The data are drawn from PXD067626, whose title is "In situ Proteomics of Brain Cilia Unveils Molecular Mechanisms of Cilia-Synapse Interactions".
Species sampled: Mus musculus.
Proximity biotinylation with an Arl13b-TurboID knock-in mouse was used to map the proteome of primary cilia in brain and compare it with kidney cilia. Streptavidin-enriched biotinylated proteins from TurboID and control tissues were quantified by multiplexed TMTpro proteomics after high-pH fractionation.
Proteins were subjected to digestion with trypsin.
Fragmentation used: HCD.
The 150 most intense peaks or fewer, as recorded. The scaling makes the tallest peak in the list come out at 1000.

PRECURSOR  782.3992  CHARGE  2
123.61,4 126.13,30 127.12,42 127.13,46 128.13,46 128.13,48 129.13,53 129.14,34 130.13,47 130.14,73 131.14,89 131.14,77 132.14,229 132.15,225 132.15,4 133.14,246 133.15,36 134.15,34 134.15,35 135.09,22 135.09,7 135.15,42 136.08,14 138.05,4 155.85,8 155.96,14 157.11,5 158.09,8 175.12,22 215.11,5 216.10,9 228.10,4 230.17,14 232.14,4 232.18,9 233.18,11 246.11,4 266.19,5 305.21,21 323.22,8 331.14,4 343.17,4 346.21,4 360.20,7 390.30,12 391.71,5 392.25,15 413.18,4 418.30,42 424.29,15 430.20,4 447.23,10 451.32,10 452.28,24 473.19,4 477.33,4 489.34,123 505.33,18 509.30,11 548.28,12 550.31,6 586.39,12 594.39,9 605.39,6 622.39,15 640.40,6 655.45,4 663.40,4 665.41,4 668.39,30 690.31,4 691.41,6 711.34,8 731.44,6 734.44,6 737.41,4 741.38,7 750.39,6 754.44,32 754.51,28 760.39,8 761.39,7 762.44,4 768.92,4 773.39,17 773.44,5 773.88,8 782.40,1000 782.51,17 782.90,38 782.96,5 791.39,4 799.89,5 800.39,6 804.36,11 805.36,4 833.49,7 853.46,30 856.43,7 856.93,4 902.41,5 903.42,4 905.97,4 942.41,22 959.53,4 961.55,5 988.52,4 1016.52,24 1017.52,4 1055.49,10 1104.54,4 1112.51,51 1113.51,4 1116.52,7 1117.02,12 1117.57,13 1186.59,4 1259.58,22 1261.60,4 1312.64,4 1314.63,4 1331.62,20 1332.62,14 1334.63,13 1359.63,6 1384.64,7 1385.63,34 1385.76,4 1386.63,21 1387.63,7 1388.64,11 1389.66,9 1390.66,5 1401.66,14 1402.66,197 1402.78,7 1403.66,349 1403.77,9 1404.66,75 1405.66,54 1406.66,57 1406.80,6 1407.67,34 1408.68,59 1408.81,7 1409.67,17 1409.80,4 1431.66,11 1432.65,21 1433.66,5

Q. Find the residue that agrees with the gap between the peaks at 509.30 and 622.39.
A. The gap amounts to 113.09; the matching residue is leucine or isoleucine (L/I) at residue mass 113.08.

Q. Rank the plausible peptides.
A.
* [TMTpro]-FGLC[Carbamidomethyl]AYTSQGR, probability 0.99

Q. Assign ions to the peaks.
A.
  175.12 y1
  232.14 y2
  360.20 y3
  447.23 y4
  548.28 y5
  711.34 y6
  942.41 y8
  1055.49 y9
  1112.51 y10
  452.28 b1
  509.30 b2
  622.39 b3
  853.46 b5
  1016.52 b6
  1117.57 b7
  157.11 y1-H2O
  158.09 y1-NH3
  215.11 y2-NH3
  343.17 y3-NH3
  430.20 y4-NH3
  1186.59 b8-H2O
  424.29 a1
  594.39 a3
  988.52 a6
  773.39 precursor-H2O 2+
  782.40 precursor 2+
  136.08 imm. Y
  305.21 whole tag
  126.13 tag reporter
  127.12 tag reporter
  127.13 tag reporter
  128.13 tag reporter
  128.13 tag reporter
  129.13 tag reporter
  129.14 tag reporter
  130.13 tag reporter
  130.14 tag reporter
  131.14 tag reporter
  131.14 tag reporter
  132.14 tag reporter
  132.15 tag reporter
  132.15 tag reporter
  133.14 tag reporter
  133.15 tag reporter
  134.15 tag reporter
  134.15 tag reporter
  135.15 tag reporter
  773.88 precursor-H2O 2+ 13C
  782.90 precursor 2+ 13C
  1017.52 b6 13C
  1113.51 y10 13C

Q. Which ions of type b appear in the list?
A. b1, b2, b3, b5, b6 and b7.